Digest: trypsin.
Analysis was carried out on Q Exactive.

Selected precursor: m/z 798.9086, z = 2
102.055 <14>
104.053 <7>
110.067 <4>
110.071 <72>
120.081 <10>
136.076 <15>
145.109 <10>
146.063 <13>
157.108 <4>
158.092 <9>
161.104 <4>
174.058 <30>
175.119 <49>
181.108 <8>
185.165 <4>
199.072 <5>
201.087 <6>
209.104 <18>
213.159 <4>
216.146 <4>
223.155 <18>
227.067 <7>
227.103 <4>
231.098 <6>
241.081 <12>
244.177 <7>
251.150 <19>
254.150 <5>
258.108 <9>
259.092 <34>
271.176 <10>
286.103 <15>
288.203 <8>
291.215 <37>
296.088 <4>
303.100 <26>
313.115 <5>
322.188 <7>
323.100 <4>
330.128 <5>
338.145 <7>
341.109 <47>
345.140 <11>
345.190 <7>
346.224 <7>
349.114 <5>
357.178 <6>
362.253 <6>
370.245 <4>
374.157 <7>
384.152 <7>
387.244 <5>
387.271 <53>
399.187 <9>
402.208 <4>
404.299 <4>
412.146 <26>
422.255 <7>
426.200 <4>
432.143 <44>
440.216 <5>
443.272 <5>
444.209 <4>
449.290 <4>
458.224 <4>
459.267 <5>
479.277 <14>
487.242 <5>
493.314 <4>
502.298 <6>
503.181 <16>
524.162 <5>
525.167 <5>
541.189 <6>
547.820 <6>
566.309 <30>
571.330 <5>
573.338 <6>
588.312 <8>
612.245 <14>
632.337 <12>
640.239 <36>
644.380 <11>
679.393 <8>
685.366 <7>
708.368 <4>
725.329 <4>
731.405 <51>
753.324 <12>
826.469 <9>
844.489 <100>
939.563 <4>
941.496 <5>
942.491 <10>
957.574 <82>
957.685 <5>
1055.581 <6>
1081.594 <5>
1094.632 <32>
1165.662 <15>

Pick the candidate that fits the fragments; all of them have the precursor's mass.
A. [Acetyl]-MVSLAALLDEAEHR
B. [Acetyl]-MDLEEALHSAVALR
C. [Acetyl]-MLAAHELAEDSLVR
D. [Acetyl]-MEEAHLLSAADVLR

Choice D ([Acetyl]-MEEAHLLSAADVLR).

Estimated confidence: confident
Matched peaks:
175.12,y1
288.20,y2
387.27,y3
502.30,y4
573.34,y5
731.41,y7
844.49,y8
957.57,y9
1094.63,y10
547.82,y10^2
1165.66,y11
174.06,b1
303.10,b2
432.14,b3
503.18,b4
640.24,b5
753.32,b6
157.11,y1-H2O
158.09,y1-NH3
271.18,y2-NH3
370.25,y3-NH3
939.56,y9-H2O
146.06,a1
612.25,a5
725.33,a6
181.11,AH-CO internal
185.17,VL-CO internal
201.09,EA internal
209.10,AH internal
213.16,VL internal
223.16,HL-CO internal
231.10,EE-CO internal
241.08,EE-H2O internal
251.15,HL internal
258.11,AAD internal
259.09,EE internal
322.19,AHL internal
330.13,EEA internal
338.15,EAH internal
345.14,SAAD internal
357.18,AADV internal
102.06,Imm-E
104.05,Imm-M
110.07,Imm-H